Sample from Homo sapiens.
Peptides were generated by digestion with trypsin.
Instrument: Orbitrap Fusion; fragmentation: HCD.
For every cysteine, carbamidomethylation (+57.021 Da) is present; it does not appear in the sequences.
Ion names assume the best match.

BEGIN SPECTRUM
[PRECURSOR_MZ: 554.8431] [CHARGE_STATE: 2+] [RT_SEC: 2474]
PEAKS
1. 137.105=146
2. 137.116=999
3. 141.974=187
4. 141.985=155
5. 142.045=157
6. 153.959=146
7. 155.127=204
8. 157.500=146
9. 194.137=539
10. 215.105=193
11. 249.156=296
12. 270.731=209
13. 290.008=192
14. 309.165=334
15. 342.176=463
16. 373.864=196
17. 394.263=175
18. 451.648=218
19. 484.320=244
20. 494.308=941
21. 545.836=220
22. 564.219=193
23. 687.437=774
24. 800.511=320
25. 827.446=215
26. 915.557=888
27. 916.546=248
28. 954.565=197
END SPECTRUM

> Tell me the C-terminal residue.
Lysine, K.

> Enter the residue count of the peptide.
A total of 10 residues.

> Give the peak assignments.
m/z 155.127: y1 +K[+8.0142]
m/z 494.308: y4 +PIE
m/z 687.437: y6 +GK[+8.0142]
m/z 800.511: y7 +I
m/z 915.557: y8 +D
m/z 194.137: b2 +GK[+8.0142]
m/z 309.165: b3 +D
m/z 954.565: b9
m/z 137.116: y1-18
m/z 545.836: precursor-18^2+

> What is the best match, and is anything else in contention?
GK[+8.0142]DIGK[+8.0142]PIEK[+8.0142] [very strong]

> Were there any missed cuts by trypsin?
None.